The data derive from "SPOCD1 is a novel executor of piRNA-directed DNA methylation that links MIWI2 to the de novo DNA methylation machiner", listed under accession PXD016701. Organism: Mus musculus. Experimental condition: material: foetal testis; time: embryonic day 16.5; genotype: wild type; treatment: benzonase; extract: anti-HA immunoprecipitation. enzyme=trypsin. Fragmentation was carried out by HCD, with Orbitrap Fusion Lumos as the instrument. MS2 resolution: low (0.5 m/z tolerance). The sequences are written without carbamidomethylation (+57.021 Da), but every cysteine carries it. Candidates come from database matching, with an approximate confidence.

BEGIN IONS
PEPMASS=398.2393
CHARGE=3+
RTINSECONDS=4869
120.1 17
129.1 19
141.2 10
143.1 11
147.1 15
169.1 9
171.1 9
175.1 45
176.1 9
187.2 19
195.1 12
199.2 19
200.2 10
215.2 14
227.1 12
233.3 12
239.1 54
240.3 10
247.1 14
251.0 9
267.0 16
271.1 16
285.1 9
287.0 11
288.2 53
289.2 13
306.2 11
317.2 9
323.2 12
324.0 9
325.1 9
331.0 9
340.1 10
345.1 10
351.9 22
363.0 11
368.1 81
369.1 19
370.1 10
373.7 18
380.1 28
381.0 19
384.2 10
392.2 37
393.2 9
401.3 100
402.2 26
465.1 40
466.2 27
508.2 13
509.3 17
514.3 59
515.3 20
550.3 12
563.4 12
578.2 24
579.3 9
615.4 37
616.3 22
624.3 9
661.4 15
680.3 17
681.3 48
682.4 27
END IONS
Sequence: THEPLTLLLR, almost certain, 99%
Modifications: none; Calculated monoisotopic mass: 1191.6976 Da; Bonds covered: 8 of 9; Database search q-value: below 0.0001; Source protein: CST complex subunit CTC1 (Ctc1, Q5SUQ9); Residues: 1129-1138; Residues whose order the peaks leave open: T1-H2
Peak annotations:
120.1,b2 2+
175.1,y1
233.3,b4 2+
239.1,b2
288.2,y2
340.1,a3 or b6 2+
368.1,b3
369.1,b3 13C
392.2,parent-H2O 3+
401.3,y3
402.2,y3 13C
465.1,b4
514.3,y4
515.3,y4 13C
578.2,b5
579.3,b5 13C
615.4,y5